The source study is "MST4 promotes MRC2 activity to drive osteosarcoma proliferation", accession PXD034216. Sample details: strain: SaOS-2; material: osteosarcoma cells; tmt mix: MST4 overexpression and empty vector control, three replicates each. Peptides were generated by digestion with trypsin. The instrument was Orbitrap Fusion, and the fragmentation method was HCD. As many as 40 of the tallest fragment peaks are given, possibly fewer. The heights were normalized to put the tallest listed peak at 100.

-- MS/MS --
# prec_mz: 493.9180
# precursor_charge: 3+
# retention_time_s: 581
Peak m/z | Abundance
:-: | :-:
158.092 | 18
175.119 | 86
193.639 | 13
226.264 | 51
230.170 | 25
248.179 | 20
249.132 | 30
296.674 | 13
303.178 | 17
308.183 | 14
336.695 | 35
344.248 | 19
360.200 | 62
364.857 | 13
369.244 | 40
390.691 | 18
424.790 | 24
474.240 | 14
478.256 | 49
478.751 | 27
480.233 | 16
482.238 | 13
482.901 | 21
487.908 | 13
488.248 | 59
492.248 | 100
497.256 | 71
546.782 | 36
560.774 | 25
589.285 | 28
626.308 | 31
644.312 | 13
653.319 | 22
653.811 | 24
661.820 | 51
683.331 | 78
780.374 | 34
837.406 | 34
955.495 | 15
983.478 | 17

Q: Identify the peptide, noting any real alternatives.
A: (tmt)-RPC(cam)GPGEHGQR
ID confidence: confident

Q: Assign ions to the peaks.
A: 492.248 (b7^2), 175.119 (y1), 683.331 (y6), 497.256 (y4), 360.200 (y3), 488.248 (p-NH3^3), 780.374 (y7), 837.406 (y8), 626.308 (y5), 249.132 (y4^2), 589.285 (b9^2), 560.774 (b8^2), 230.170 (cleaved tag), 653.319 (b10^2), 158.092 (y1-NH3), 390.691 (y7^2), 303.178 (y2), 983.478 (b7), 480.233 (y4-NH3), 955.495 (a7), 644.312 (b10-H2O^2), 487.908 (p-H2O^3), 193.639 (b1^2)